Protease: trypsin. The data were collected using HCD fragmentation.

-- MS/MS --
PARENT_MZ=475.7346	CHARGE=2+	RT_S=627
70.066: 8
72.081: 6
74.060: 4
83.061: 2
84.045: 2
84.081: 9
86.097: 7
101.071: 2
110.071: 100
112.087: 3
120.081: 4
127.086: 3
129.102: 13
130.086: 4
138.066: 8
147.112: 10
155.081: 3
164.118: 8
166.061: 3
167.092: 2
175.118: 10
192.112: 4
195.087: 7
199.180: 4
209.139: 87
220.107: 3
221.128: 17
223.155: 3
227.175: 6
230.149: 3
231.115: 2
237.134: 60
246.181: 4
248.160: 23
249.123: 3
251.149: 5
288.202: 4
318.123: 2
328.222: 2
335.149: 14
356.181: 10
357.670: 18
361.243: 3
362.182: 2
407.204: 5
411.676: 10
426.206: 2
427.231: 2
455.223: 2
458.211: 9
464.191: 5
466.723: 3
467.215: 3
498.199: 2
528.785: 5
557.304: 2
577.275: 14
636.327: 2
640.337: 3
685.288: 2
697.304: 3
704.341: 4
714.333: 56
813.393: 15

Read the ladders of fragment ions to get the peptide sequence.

With a charge of 2+, the precursor at m/z 475.7346 amounts to 949.455 Da as a neutral molecule.

The y ladder begins at 19.018 (water plus a proton) and is read from the C-terminus:
y1 175.118: +156.100 = R
y2 335.149: +160.031 = C(+57.02)
y3 464.191: +129.042 = E
y4 577.275: +113.084 = L/I
y5 714.333: +137.058 = H
y6 813.393: +99.060 = V
Final y -> MH+: 137.07 = H

Match = HVHLEC[Carbamidomethyl]R, mass (calc.) = 949.455 Da. The masses do not tell L from I, so that choice is not read from the ladders.

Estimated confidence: high, 99%
What each peak is:
72.08: immonium V
84.05: immonium E-H2O
86.10: immonium L/I
110.07: immonium H
112.09: immonium R-NH3
175.12: y1
209.14: a2
223.16: int(HL-CO)
237.13: b2
251.15: int(HL)
318.12: y2-NH3
335.15: y2
356.18: b3-H2O
357.67: y5++
407.20: y6++
464.19: y3
467.22: precursor-NH3++
577.28: y4
697.30: y5-NH3
714.33: y5
813.39: y6